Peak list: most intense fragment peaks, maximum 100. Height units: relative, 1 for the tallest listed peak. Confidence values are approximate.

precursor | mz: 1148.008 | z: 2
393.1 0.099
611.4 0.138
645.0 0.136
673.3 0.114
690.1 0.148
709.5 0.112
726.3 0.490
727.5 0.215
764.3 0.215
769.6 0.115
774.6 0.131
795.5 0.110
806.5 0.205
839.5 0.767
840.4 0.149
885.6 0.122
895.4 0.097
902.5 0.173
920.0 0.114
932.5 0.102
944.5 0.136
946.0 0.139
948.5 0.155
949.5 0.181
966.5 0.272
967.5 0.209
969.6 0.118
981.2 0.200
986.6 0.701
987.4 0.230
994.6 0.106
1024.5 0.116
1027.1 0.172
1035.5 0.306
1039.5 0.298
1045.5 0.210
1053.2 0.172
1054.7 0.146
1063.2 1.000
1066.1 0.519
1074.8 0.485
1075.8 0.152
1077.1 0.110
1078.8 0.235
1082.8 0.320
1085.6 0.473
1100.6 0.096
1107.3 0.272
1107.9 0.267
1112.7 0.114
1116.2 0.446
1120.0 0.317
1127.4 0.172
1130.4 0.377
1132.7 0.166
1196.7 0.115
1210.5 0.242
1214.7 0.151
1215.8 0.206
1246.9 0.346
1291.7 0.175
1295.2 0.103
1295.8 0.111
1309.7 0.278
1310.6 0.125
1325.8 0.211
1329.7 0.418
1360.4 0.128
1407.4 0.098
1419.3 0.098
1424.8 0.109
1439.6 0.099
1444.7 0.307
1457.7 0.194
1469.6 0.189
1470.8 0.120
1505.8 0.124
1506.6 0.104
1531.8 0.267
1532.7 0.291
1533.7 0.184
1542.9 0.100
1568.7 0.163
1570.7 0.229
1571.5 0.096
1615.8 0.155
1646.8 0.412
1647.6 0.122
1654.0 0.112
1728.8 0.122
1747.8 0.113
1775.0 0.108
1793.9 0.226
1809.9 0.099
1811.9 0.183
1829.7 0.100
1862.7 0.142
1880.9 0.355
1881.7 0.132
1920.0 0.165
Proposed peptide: LGPM[Oxidation]SFDSDDEVFLGNSFSSK
Match confidence: 99%
Modified residues: oxidation on M4
Calculated mass: 2294.0049 Da
Bond coverage: 12 of 20
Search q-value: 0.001
Fragment ions: y7+ (726.3) | y8+ (839.5) | y9+ (986.6) | y10+ (1085.6) | y11+ (1214.7) | y12+ (1329.7) | y13+ (1444.7) | y14+ (1531.8) | y15+ (1646.8) | y16+ (1793.9) | y17+ (1880.9) | y19++ (1063.2) | b7+ (764.3) | b9+ (966.5) | b11+ (1210.5) | b12+ (1309.7) | y9-NH3+ (969.6) | y11-H2O+ (1196.7) | b9-H2O+ (948.5) | b12-H2O+ (1291.7) | b17-H2O+ (1809.9) | y7+ iso1 (727.5) | y8+ iso1 (840.4) | b9+ iso1 (967.5) | b12+ iso1 (1310.6) | y14+ iso1 (1532.7) | y17+ iso1 (1881.7)

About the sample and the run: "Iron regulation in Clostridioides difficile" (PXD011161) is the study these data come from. Sample organism: Clostridioides difficile 050-P50-2011. Sample details: material: cells (cytoplasmic proteome); genotype: wild type; treatment: high iron; dose: 15 µM iron; time: exponential growth phase; medium: Clostridium difficile minimal medium (CDMM). Enzyme: trypsin. Fragment spectra were generated by CID and measured on LTQ Orbitrap Elite. Expect fragment mass errors of up to 0.5 m/z.